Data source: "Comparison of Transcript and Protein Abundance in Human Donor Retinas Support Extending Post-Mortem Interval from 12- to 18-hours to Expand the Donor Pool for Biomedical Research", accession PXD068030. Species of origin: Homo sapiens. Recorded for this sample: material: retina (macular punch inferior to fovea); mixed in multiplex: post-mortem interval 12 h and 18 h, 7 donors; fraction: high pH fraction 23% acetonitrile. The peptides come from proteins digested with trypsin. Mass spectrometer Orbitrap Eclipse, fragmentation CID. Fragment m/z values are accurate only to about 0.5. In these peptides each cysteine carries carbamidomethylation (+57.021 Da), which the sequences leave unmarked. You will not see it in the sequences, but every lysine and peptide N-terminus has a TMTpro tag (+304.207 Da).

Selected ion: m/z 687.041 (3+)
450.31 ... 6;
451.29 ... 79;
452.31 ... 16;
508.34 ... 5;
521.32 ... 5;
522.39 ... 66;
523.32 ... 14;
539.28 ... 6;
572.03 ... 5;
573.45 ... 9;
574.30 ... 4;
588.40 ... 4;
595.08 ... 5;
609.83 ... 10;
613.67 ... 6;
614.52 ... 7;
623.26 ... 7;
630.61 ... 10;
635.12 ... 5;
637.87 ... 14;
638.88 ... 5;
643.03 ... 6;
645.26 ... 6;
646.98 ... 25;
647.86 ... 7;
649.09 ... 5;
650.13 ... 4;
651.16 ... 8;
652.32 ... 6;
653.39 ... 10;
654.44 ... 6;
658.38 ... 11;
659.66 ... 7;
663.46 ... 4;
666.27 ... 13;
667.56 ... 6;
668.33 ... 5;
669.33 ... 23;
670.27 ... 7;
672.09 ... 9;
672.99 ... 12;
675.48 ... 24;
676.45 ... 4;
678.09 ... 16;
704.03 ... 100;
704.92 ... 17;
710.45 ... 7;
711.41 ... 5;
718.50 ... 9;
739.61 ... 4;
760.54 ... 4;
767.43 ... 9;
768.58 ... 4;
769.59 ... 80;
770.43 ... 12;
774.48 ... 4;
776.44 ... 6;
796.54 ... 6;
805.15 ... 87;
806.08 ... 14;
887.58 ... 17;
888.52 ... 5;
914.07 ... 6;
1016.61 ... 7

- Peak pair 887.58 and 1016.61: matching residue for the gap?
  Between the peaks lies a gap of 129.03, matching glutamate (E), for which the residue mass is 129.04.

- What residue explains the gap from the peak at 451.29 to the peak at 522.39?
  Peak-to-peak difference 71.10; matches alanine (A), residue mass 71.04.

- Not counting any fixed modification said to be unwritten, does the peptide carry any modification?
  The answer is yes: oxidation on M8.

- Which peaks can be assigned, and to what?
  451.29 y1+
452.31 y1+ M+1
522.39 y2+
523.32 y2+ M+1
573.45 b7++
637.87 b8-H2O++
646.98 b8++
653.39 y3+
675.48 b9++
704.03 b10++
710.45 y4+
767.43 y5+
768.58 y5+ M+1
769.59 b11++
774.48 b4+
805.15 b12++
887.58 b5+
888.52 b5+ M+1
1016.61 b6+

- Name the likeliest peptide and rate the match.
  1) LINEIEEM(+15.99)GGMAK (prob. 0.99)

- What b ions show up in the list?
  b4, b5, b6, b7, b8, b9, b10, b11 and b12.

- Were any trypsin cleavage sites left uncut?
  Missed cleavages: none.

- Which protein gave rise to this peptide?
  Methylmalonyl-CoA mutase, mitochondrial (MMUT, P22033), residues 445 to 457.

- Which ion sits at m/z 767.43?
  m/z 767.43 corresponds to y5+, i.e. the last 5 residues (GGMAK), charge 1+.